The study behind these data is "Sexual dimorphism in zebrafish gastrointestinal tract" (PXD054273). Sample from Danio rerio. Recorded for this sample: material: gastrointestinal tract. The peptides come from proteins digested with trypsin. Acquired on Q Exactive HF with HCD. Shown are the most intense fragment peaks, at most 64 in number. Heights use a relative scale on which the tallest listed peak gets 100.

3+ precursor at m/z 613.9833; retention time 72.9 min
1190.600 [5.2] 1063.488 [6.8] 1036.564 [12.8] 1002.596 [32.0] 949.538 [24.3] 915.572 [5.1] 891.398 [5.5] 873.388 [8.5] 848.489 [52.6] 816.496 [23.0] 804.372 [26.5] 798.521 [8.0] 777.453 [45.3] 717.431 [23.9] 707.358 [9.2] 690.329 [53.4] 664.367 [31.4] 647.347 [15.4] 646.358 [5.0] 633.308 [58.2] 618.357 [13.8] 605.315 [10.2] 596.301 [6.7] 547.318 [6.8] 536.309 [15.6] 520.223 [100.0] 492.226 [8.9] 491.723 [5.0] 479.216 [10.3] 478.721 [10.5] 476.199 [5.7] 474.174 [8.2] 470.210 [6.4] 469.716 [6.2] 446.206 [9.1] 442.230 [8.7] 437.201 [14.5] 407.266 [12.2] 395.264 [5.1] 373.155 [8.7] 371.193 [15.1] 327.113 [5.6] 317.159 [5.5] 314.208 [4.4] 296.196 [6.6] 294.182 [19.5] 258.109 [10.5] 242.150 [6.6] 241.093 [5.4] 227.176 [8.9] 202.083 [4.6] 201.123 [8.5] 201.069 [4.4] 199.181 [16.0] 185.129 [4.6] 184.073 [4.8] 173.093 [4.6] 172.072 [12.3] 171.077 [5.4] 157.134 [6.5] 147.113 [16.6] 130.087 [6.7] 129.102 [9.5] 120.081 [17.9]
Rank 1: M(ox)AAT(-h2o)FIGNSTAIQELFK
Chance of being right: 0.75
Close rivals: another sequence or form [0.25]
Peak labels: imm F 120.081; y1-H2O 129.102; y1-NH3 130.087; y1 147.113; int(AI-CO) 157.134; int(GN) 172.072; int(TA) 173.093; int(NS-H2O) 184.073; int(AI) 185.129; b2-H2O 201.069; int(NS) 202.083; int(IQ) 242.150; int(QE) 258.109; y2 294.182; int(IQE) 371.193; b4 373.155; y3 407.266; int(AIQE) 442.230; a5 492.226; b5 520.223; y4 536.309; a6 605.315; b6 633.308; y5-H2O 646.358; y5-NH3 647.347; y5 664.367; b7 690.329; y6 777.453; b8 804.372; y7 848.489; b9-H2O 873.388; b9 891.398; y8 949.538; y9 1036.564; b11 1063.488; y11-NH3 1190.600